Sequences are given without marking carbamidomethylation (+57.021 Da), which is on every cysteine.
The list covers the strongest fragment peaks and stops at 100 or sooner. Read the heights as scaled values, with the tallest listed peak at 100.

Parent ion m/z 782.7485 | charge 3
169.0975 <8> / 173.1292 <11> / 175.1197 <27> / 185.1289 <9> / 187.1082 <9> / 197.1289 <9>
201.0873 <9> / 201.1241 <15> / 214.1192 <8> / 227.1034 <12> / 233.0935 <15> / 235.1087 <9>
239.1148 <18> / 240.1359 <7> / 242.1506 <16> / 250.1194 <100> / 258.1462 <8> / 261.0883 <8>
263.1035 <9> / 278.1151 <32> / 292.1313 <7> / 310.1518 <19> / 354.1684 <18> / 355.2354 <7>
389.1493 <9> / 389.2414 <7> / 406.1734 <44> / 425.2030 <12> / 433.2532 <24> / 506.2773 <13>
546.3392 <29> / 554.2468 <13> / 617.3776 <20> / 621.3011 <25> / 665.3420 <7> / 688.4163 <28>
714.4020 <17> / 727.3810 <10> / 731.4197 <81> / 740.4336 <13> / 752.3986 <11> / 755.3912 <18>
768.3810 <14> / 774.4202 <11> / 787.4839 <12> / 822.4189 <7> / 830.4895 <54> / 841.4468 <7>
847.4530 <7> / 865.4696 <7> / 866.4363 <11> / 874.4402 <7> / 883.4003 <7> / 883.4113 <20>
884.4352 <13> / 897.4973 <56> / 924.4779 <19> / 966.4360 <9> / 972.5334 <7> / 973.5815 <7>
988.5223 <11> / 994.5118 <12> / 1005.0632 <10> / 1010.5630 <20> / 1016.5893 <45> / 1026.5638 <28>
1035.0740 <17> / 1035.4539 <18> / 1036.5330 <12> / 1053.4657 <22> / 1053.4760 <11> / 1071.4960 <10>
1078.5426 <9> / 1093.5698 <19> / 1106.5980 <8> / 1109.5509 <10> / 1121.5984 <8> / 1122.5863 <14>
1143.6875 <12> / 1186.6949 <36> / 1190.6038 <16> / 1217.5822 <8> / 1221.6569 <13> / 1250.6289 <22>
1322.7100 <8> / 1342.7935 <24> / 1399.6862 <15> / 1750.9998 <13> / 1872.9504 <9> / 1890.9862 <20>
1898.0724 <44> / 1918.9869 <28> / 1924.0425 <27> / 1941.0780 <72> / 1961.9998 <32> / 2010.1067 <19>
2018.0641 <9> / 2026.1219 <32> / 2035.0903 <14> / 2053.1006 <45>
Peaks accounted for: 175.1197 is y1 | 433.2532 is y3 | 546.3392 is y4 | 617.3776 is y5 | 731.4197 is y6 | 830.4895 is y7 | 1016.5893 is y9 | 1186.6949 is y11 | 1342.7935 is y13 | 740.4336 is y14++ | 897.4973 is y18++ | 1941.0780 is y19 | 1035.0740 is y20++ | 278.1151 is b2 | 406.1734 is b3 | 1217.5822 is b12 | 714.4020 is y6-NH3 | 1924.0425 is y19-NH3 | 1026.5638 is y20-NH3++ | 261.0883 is b2-NH3 | 389.1493 is b3-NH3 | 1399.6862 is b14-H2O | 250.1194 is a2 | 169.0975 is internal SV-H2O | 173.1292 is internal IS-CO | 185.1289 is internal AL | 187.1082 is internal SV | 201.1241 is internal IS | 214.1192 is internal VN | 235.1087 is internal FS | 240.1359 is internal GIS-H2O | 258.1462 is internal GIS | 292.1313 is internal YQ
Likeliest peptide: NYQFSGGLHGVGISVVNALSK(carb)R, fairly confident
Theoretical neutral mass: 2345.2240 Da
Precursor mass error: -0.2 ppm
Bonds covered: 14 of 21
Order not shown by the fragments: N1-Y2, S5-L8, G10-V11, S14-V15, S20-K21

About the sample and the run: Organism: Enterobacter cloacae. The sample: strain: ATCC 23355; material: cell lysate; extract: streptavidin enrichment of click-labelled proteins. Protease used: trypsin. Acquisition instrument: Q Exactive Plus. Charge deconvolution was applied to those fragments whose charge was readable.